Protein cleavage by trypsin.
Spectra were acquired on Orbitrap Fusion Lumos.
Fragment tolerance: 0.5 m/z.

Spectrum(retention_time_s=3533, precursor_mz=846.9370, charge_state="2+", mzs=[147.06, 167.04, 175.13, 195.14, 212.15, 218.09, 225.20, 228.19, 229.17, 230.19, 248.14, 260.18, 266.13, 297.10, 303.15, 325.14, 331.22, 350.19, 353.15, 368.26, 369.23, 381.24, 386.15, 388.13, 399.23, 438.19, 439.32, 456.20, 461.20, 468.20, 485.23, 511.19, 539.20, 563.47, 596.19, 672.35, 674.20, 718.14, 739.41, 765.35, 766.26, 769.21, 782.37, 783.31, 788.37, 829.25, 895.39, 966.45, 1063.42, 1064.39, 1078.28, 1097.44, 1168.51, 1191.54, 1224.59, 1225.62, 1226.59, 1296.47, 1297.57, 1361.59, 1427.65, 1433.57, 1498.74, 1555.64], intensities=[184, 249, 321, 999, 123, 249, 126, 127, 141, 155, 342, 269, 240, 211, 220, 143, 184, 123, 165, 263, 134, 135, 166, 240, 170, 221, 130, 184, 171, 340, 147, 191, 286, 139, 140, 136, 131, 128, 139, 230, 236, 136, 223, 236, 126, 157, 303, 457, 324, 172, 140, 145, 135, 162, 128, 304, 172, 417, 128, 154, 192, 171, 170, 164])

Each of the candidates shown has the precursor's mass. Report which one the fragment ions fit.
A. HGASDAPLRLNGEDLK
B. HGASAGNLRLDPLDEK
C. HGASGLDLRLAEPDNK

It's A: HGASDAPLRLNGEDLK. Tally of matched b and y ions: 13 for A, 8 for B and 8 for C.

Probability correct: 99%
Annotation: 147.06 (y_1), 167.04 (a_2), 195.14 (b_2), 248.14 (b_3-H2O), 260.18 (y_2), 266.13 (b_3), 325.14 (a_4), 353.15 (b_4), 468.20 (b_5), 511.19 (a_6), 539.20 (b_6), 788.37 (y_7), 1225.62 (y_11), 1226.59 (y_11 M+1), 1427.65 (y_13), 1433.57 (b_14), 1498.74 (y_14)